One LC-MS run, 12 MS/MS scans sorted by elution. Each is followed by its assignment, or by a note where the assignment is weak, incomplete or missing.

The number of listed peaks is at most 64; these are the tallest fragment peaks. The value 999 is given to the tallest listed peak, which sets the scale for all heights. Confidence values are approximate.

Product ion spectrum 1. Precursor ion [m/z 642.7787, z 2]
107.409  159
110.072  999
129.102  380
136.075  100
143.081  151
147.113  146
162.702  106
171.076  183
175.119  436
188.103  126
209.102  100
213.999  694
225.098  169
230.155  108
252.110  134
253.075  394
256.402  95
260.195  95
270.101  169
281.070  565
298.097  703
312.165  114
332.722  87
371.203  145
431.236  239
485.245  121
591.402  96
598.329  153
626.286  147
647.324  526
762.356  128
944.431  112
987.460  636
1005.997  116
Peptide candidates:
1. C[+57.0215]HPQDFGNPGR: favoured
Peak annotations: 110.072 immonium H; 298.097 b2; 987.460 y9; 647.324 y6; 175.119 y1; 270.101 a2; 762.356 y7; 312.165 y3-NH3

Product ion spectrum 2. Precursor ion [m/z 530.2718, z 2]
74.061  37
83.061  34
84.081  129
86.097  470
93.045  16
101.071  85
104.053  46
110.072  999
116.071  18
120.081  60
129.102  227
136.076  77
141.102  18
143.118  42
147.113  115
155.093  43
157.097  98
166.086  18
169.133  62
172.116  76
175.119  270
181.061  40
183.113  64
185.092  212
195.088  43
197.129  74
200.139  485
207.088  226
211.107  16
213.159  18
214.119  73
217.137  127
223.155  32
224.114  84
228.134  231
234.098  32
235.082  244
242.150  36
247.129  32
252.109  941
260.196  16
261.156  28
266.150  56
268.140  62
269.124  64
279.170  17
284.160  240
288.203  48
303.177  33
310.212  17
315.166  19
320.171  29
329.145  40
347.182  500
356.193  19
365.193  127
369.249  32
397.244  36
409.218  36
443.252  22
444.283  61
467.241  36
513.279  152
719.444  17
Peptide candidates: not identified

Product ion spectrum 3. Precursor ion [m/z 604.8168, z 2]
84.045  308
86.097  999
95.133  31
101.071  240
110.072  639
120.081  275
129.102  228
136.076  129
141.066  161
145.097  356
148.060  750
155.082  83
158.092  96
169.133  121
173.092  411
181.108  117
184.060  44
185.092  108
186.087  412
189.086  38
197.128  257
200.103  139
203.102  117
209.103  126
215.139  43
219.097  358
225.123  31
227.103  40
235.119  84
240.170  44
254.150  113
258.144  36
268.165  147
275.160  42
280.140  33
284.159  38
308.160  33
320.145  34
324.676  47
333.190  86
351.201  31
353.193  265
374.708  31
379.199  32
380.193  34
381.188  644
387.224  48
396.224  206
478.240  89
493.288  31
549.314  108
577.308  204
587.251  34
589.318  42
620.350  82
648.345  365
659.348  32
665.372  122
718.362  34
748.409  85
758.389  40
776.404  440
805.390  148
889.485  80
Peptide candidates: not identified

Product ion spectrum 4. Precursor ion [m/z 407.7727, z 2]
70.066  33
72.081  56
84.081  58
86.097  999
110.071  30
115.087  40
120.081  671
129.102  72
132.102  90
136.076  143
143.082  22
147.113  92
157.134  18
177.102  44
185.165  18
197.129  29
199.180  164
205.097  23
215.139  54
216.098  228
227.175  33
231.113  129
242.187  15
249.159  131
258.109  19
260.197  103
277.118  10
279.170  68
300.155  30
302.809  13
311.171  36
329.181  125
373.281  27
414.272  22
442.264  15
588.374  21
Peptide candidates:
1. LTNILLK: favoured
Peak annotations: 86.097 immonium L/I; 216.098 internal-TN; 199.180 internal-IL-CO; 329.181 b3; 260.197 y2; 147.113 y1; 129.102 y1-H2O; 84.081 immonium K-NH3; 215.139 b2; 311.171 b3-H2O; 227.175 internal-IL; 197.129 b2-H2O; 373.281 y3; 414.272 a4; 242.187 y2-H2O; 442.264 b4

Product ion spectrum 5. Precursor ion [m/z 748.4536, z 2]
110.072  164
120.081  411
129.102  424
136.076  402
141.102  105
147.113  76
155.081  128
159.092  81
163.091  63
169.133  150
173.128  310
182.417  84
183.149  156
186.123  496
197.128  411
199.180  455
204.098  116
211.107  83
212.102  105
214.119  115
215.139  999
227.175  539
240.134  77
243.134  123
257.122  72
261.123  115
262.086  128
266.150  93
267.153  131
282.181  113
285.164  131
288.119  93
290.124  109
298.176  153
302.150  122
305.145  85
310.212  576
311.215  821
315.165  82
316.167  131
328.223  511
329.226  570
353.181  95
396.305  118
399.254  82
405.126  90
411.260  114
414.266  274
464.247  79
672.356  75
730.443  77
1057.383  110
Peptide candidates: none found

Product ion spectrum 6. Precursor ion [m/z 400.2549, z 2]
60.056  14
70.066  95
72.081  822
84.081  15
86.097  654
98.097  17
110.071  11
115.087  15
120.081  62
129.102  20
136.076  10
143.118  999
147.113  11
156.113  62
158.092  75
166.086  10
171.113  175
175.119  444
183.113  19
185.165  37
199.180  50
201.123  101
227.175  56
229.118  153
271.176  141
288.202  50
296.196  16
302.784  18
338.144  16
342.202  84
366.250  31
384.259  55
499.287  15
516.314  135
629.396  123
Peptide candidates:
1. AVLDLLR: uncertain
Peak annotations: 143.118 a2; 72.081 immonium V; 86.097 immonium L/I; 175.119 y1; 171.113 b2; 229.118 internal-LD; 271.176 y2-NH3; 516.314 y4; 629.396 y5; 201.123 internal-LD-CO; 342.202 internal-LDL; 158.092 y1-NH3; 227.175 internal-LL; 384.259 y3-NH3; 288.202 y2; 199.180 internal-LL-CO; 499.287 y4-NH3

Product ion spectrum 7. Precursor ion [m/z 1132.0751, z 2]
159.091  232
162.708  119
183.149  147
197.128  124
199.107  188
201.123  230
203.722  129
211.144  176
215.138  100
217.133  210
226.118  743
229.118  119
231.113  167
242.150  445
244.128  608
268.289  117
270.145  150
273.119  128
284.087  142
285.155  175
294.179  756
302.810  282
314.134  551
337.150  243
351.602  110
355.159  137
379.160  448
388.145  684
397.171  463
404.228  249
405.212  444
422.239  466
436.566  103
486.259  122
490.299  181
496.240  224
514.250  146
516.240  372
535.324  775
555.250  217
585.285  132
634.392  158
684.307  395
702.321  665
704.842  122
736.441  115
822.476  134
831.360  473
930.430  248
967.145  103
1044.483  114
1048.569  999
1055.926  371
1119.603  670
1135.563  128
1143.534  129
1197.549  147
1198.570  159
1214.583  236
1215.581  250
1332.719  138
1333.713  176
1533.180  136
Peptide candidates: none found

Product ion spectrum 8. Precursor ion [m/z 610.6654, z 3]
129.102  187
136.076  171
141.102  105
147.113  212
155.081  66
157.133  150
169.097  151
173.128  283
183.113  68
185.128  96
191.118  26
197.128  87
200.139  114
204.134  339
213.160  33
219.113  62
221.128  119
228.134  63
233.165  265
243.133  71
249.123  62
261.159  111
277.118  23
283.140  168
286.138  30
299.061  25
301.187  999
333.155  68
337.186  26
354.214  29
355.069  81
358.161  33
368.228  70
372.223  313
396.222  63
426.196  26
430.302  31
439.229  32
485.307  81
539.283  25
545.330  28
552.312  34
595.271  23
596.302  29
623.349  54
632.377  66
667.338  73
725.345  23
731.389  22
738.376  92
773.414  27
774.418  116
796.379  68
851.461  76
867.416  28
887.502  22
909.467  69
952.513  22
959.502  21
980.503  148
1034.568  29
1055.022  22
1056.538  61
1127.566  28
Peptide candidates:
1. KKFLDTLANDYFLNK: uncertain
Peak annotations: 147.113 y1; 129.102 b2^2+; 136.076 immonium Y; 261.159 y2; 632.377 b5

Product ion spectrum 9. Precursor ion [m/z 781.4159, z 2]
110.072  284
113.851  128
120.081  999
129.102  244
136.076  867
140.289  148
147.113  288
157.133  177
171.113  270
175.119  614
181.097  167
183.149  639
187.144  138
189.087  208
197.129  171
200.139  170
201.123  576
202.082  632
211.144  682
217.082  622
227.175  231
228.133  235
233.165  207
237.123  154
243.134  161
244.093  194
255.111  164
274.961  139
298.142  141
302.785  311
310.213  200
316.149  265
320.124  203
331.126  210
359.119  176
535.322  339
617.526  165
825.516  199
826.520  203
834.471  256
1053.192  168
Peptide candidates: unknown

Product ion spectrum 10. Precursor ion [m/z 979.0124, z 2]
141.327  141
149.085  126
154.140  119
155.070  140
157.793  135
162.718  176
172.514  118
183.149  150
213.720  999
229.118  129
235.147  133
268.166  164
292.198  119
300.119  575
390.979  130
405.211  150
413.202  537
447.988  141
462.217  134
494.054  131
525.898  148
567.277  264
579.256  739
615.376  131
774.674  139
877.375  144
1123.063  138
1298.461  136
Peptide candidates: unknown

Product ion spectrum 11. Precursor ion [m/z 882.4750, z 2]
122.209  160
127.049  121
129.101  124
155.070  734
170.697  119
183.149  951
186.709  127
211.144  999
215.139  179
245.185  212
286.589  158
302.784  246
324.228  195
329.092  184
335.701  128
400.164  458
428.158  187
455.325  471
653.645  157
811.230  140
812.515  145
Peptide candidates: unidentified

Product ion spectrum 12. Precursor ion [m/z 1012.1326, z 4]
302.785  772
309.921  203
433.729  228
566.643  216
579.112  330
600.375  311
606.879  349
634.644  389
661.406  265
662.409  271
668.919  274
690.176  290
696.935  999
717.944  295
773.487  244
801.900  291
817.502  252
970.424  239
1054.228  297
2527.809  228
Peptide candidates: none found

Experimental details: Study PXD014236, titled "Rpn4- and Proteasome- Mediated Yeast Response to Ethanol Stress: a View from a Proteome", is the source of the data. The sample comes from Saccharomyces cerevisiae. Cells lysed by sonication in ProteaseMAX, reduced, alkylated, trypsin digested, desalted on Oasis HLB. Nano LC C18 (120 min gradient) on Q Exactive HF, DDA top 15. The sample was digested using trypsin. The data come from Q Exactive HF.